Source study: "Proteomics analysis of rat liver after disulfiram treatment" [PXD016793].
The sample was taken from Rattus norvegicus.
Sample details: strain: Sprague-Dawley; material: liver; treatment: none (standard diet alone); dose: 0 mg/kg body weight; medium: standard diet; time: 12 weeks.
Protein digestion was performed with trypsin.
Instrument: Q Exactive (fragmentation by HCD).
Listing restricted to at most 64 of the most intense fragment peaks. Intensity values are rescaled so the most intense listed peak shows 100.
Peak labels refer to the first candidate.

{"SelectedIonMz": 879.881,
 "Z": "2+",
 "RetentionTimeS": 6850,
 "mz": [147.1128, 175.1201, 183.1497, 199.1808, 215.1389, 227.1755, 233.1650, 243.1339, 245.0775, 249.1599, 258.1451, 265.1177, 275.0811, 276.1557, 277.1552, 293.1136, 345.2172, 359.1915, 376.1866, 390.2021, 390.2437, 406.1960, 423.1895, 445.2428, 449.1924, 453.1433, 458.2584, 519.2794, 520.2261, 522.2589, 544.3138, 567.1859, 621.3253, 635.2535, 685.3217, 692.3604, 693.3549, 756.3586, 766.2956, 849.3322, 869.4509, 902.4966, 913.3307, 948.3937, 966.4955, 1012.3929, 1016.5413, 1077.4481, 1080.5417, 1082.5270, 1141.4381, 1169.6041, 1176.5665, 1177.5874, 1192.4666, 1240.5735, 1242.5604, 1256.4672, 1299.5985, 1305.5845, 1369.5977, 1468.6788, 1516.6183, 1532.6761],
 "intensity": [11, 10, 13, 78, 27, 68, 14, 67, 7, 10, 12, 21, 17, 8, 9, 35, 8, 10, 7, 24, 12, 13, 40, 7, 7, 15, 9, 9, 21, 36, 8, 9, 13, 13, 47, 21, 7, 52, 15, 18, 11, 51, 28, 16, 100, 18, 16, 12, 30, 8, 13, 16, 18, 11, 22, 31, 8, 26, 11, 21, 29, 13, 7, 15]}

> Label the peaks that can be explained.
y1 +R 175.1201
y3 +C[Carbamidomethyl]N 449.1924
y4 +A 520.2261
y5 +D 635.2535
y6 +M 766.2956
y7 +M[Oxidation] 913.3307
y8 +V 1012.3929
y9 +E 1141.4381
y10 +D 1256.4672
y12 +FL 1516.6183
b2 +IE 243.1339
b3 +F 390.2021
y7-CH4SO 849.3322
y9-CH4SO 1077.4481
y10-CH4SO 1192.4666
a2 215.1389
internal FLD 376.1866

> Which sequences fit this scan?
{"IEFLDEVM[Oxidation]MDAC[Carbamidomethyl]NR": "almost certain, 98%"}
Apparently also in the isolation window: LLYEC[Carbamidomethyl]NPIAYVM[Oxidation]EK/2 at m/z 879.93, with y1 147.1128, b2 227.1755, y2 276.1557, y3 423.1895, b4 519.2794, y4 522.2589, y5 685.3217, y6 756.3586, y8 966.4955, y9 1080.5417, y10 1240.5735, y12 1532.6761